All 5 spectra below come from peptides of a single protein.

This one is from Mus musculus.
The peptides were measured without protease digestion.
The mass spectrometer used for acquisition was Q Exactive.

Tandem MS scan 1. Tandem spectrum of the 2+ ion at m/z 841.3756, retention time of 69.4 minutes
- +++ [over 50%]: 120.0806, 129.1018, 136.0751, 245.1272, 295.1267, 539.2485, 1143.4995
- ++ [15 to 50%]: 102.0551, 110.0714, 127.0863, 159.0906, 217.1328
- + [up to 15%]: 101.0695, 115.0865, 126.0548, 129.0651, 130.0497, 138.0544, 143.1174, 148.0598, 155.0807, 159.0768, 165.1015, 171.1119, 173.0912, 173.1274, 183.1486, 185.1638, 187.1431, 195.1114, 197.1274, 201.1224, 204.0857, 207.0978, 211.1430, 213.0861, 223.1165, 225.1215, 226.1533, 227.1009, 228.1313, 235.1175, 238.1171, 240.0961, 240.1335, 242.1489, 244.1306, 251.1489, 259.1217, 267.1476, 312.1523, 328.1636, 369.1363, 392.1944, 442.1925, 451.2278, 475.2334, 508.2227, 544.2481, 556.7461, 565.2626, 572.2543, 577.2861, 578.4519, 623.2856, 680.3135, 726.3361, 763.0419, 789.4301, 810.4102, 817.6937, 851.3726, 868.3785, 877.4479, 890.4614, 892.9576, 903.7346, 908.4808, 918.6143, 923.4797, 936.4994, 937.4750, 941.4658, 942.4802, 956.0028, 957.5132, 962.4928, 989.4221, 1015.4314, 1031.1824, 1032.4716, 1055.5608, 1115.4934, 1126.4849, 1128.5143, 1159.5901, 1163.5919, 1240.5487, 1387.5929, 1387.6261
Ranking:
  GPPSFHNMFQPFFE - 99%
Fragment matches: 148.0598: y1 | 295.1267: y2 | 442.1925: y3 | 539.2485: y4 | 155.0807: b2 | 623.2856: b6 | 868.3785: b8 | 1015.4314: b9 | 508.2227: b9^2 | 1143.4995: b10 | 572.2543: b10^2 | 1240.5487: b11 | 1387.6261: b12 | 130.0497: y1-H2O | 1126.4849: b10-NH3 | 127.0863: a2 | 195.1114: PP internal | 217.1328: PF-CO internal | 245.1272: PF internal | 392.1944: PFF internal | 680.3135: PPSFHN internal | 101.0695: immonium Q | 102.0551: immonium E | 110.0714: immonium H | 120.0806: immonium F

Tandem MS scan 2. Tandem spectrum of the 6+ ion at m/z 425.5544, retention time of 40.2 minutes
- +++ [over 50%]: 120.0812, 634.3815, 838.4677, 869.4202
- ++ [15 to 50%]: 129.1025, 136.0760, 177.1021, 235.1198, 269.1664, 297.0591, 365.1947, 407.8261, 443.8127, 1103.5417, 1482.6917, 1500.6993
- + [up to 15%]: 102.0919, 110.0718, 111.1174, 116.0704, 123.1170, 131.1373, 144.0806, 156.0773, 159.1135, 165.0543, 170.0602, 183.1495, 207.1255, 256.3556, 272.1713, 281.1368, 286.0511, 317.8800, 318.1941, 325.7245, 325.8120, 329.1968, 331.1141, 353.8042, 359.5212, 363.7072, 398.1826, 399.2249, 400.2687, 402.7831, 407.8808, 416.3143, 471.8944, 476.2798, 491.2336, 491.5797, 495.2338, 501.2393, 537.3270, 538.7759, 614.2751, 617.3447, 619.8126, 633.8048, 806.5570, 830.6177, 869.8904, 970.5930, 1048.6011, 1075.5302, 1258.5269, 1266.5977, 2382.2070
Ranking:
  FARELHDPHYFSPIGFPHKRP - 99%
Fragment matches: 116.0704: y1 | 272.1713: y2 | 400.2687: y3 | 537.3270: y4 | 269.1664: y4^2 | 634.3815: y5 | 838.4677: y7 | 476.2798: y8^2 | 1048.6011: y9 | 617.3447: b5 | 869.4202: b7 | 1103.5417: b9 | 1266.5977: b10 | 633.8048: b10^2 | 471.8944: b11^3 | 1500.6993: b12 | 1482.6917: b12-H2O | 207.1255: PH-CO internal | 235.1198: PH internal | 398.1826: PHY internal | 110.0718: immonium H | 120.0812: immonium F | 136.0760: immonium Y

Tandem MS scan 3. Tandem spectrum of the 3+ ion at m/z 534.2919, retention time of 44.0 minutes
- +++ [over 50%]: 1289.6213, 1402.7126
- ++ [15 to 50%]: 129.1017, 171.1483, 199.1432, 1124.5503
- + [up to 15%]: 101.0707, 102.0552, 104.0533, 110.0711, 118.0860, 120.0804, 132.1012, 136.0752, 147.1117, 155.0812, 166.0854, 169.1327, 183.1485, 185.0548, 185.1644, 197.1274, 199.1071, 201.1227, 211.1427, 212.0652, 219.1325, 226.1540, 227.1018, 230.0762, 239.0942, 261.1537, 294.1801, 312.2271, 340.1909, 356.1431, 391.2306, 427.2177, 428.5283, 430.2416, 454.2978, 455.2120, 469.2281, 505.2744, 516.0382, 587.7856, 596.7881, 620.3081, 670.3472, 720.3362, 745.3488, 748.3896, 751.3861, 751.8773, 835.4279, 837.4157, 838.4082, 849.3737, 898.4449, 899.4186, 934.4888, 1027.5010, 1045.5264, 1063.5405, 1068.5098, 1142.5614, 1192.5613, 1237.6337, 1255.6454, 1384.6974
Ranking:
  VVLPEEVSKDNPKF - 99%
Fragment matches: 166.0854: y1 | 294.1801: y2 | 391.2306: y3 | 505.2744: y4 | 620.3081: y5 | 748.3896: y6 | 835.4279: y7 | 934.4888: y8 | 1063.5405: y9 | 1192.5613: y10 | 596.7881: y10^2 | 1289.6213: y11 | 1402.7126: y12 | 751.3861: y13^2 | 199.1432: b2 | 312.2271: b3 | 1045.5264: y9-H2O | 587.7856: y10-H2O^2 | 1384.6974: y12-H2O | 171.1483: a2 | 183.1485: LP-CO internal | 199.1071: PE-CO internal | 211.1427: LP internal | 226.1540: PK internal | 227.1018: PE internal | 230.0762: DN internal | 356.1431: PEE internal | 455.2120: PEEV internal | 469.2281: LPEE internal | 102.0552: immonium E | 120.0804: immonium F

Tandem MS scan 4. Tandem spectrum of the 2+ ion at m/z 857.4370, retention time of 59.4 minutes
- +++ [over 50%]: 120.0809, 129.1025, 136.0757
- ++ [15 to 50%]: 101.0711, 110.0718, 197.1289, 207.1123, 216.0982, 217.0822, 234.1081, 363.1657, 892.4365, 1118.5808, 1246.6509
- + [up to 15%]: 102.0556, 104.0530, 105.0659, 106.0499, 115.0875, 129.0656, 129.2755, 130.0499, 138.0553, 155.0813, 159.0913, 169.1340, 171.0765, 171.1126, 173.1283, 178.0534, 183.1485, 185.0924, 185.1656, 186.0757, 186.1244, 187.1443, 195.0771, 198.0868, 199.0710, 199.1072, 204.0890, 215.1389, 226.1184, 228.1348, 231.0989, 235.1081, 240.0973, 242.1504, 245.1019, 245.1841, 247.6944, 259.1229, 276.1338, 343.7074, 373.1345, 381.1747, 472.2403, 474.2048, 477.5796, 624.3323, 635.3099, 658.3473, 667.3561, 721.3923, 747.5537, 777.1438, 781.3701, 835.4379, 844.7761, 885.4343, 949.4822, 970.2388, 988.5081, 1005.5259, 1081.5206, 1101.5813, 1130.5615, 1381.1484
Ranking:
  LTEQYKELLQSFQS - 99%
Fragment matches: 106.0499: y1 | 234.1081: y2 | 381.1747: y3 | 215.1389: b2 | 472.2403: b4 | 635.3099: b5 | 892.4365: b7 | 1005.5259: b8 | 1246.6509: b10 | 667.3561: b11^2 | 216.0982: y2-H2O | 217.0822: y2-NH3 | 363.1657: y3-H2O | 197.1289: b2-H2O | 988.5081: b8-NH3 | 1101.5813: b9-NH3 | 658.3473: b11-H2O^2 | 187.1443: a2 | 207.1123: SF-CO internal | 231.0989: TE internal | 235.1081: SF internal | 242.1504: LQ internal | 276.1338: FQ internal | 101.0711: immonium Q | 102.0556: immonium E | 120.0809: immonium F | 136.0757: immonium Y

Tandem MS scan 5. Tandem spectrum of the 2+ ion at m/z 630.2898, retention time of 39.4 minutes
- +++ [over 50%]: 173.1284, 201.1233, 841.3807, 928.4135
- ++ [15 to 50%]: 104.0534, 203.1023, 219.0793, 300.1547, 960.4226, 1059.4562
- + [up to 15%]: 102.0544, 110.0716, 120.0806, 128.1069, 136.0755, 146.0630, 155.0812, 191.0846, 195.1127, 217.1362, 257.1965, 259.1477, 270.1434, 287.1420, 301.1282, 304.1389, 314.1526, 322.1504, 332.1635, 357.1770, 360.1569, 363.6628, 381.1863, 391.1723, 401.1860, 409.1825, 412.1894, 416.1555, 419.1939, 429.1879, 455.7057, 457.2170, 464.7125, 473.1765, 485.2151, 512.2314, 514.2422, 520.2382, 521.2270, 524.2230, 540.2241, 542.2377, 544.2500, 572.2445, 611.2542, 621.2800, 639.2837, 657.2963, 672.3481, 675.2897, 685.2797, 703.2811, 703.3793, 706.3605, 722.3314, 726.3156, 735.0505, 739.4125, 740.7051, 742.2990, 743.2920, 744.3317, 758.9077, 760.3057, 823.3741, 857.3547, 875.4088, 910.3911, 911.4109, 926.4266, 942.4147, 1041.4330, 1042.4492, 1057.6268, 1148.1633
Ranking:
  SLMSPSHYGPPS - 99%
Fragment matches: 203.1023: y2 | 300.1547: y3 | 357.1770: y4 | 520.2382: y5 | 657.2963: y6 | 744.3317: y7 | 841.3807: y8 | 928.4135: y9 | 464.7125: y9^2 | 1059.4562: y10 | 201.1233: b2 | 332.1635: b3 | 419.1939: b4 | 960.4226: b9 | 639.2837: y6-H2O | 726.3156: y7-H2O | 363.6628: y7-H2O^2 | 823.3741: y8-H2O | 412.1894: y8-H2O^2 | 455.7057: y9-H2O^2 | 1041.4330: y10-H2O | 521.2270: y10-H2O^2 | 314.1526: b3-H2O | 401.1860: b4-H2O | 722.3314: b7-H2O | 942.4147: b9-H2O | 173.1284: a2 | 621.2800: prec-H2O^2 | 155.0812: GP internal | 191.0846: MS-CO internal | 195.1127: PP internal | 219.0793: MS internal | 301.1282: HY internal | 304.1389: PSH-H2O internal | 322.1504: PSH internal | 409.1825: SPSH internal | 485.2151: PSHY internal | 542.2377: PSHYG internal | 104.0534: immonium M | 110.0716: immonium H | 136.0755: immonium Y

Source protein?
Clusterin (Clu, Q06890).

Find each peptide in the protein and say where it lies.
FARELHDPHYFSPIGFPHKRP (195-215), SLMSPSHYGPPS (227-238), GPPSFHNMFQPFFE (235-248), LTEQYKELLQSFQS (336-349), VVLPEEVSKDNPKF (416-429).

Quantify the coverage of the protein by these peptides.
The peptides include 71 of the 448 residues of the protein (16%).